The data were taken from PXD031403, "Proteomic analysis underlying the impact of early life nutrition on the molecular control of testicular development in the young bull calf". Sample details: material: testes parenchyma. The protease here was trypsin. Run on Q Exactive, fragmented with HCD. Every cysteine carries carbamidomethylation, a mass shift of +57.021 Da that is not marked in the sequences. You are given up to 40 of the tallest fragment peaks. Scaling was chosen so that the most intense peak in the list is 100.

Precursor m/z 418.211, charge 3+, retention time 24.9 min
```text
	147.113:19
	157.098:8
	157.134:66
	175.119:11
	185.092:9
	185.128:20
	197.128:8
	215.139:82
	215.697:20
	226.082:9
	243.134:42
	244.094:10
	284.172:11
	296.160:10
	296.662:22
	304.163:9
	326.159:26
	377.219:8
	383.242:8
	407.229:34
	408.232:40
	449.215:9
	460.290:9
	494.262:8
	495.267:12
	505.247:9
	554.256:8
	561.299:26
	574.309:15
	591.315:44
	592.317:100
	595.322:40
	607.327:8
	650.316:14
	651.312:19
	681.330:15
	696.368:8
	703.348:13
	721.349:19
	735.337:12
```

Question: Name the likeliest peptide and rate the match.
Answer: {"ALENETPDVHK": "99%"}

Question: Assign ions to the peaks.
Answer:
y1	147.113
y2	284.172
y3	383.242
y5	595.322
y6	696.368
b2	185.128
b3-H2O	296.160
a2	157.134
int(PDVH)	449.215